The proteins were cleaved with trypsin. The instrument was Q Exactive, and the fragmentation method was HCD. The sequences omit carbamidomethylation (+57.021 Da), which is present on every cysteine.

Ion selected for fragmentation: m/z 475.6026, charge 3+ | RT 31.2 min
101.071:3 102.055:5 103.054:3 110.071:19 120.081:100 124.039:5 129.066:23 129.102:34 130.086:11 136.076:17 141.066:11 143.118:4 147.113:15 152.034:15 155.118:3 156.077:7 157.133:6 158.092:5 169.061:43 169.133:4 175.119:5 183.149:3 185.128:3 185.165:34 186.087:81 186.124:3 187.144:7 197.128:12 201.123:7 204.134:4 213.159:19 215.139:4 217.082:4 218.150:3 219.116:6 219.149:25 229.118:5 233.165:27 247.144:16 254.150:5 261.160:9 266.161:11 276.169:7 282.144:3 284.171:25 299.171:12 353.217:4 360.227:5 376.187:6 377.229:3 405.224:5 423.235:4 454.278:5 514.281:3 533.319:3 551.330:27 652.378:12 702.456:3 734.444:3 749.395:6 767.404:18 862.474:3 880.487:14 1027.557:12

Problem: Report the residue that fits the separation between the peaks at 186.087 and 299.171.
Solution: A residue mass of 113.084, that of leucine or isoleucine (L/I), matches the observed gap of 113.084.

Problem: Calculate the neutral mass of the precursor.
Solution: With 1.00728 as the proton mass, (m/z − 1.00728) × 3 = 1423.786 Da.

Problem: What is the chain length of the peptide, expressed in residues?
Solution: Residue count: 13.

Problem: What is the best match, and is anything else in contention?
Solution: GQIVFLDTPGIHK (99%)

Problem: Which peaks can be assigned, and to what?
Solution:
  120.08 Imm-F
  186.09 b2
  169.06 b2-NH3
  185.17 internal IV-CO
  129.10 y1-H2O
  233.17 internal FL-CO
  551.33 y5
  219.15 internal VF-CO
  284.17 y2
  110.07 Imm-H
  213.16 internal IV
  767.40 y7
  247.14 internal VF
  147.11 y1
  880.49 y8
  652.38 y6
  1027.56 y9
  299.17 b3
  266.16 y2-H2O
  130.09 y1-NH3
  261.16 internal FL
  201.12 internal LD-CO
  276.17 y5 2+
  749.40 y7-H2O
  376.19 internal FLD
  405.22 internal PGIH
  454.28 y4
  158.09 a2
  229.12 internal LD
  360.23 internal IVF
  217.08 internal DT
  282.14 b3-NH3
  101.07 Imm-Q
  862.47 y8-H2O
  514.28 y9 2+

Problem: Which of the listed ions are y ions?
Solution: y1, y2, y4, y5, y6, y7, y8 and y9.

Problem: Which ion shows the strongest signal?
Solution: For m/z 120.081, the assignment is Imm-F: the immonium ion of phenylalanine.

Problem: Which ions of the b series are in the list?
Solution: b2 and b3.

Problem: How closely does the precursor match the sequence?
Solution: That is an error of +2.5 ppm, since the calculated m/z is 475.6014.